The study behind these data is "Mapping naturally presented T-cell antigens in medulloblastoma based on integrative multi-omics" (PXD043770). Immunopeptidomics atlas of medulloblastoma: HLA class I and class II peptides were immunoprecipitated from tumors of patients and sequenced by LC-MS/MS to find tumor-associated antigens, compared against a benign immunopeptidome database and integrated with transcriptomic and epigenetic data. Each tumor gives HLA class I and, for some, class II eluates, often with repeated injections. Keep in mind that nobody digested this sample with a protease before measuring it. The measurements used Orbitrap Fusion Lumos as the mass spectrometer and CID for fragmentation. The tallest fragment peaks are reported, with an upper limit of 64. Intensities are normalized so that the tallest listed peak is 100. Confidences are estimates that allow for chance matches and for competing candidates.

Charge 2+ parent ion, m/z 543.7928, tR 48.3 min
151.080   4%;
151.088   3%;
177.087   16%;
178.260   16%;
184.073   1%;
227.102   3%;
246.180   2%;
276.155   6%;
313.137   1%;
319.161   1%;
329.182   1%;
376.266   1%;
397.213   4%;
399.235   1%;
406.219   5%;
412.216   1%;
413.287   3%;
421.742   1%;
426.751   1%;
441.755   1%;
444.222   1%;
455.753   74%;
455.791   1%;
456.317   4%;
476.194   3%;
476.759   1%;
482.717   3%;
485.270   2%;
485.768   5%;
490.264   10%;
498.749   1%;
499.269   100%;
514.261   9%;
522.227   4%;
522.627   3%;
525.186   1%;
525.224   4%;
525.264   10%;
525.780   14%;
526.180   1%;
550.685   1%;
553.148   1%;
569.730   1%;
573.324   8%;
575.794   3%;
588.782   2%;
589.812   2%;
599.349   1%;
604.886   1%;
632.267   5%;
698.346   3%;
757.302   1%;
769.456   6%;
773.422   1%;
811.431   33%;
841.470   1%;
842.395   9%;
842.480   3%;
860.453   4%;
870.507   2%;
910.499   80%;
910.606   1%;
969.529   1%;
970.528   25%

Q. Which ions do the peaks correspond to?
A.
m/z 499.269: b9 2+
m/z 910.499: b8
m/z 455.753: b8 2+
m/z 811.431: b7
m/z 177.087: y2
m/z 490.264: b9-H2O 2+
m/z 514.261: b4
m/z 573.324: y6
m/z 276.155: y3
m/z 406.219: b7 2+
m/z 397.213: b7-H2O 2+
m/z 698.346: b6
m/z 399.235: b3

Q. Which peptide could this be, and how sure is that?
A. RELDPSLVSA
ID confidence: 99%

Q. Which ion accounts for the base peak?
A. The identity of the m/z 499.269 peak is b9 2+: the first 9 residues (RELDPSLVS), charge 2+.

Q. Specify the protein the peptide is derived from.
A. Telomere-associated protein RIF1 (RIF1, Q5UIP0), residues 2149 to 2158.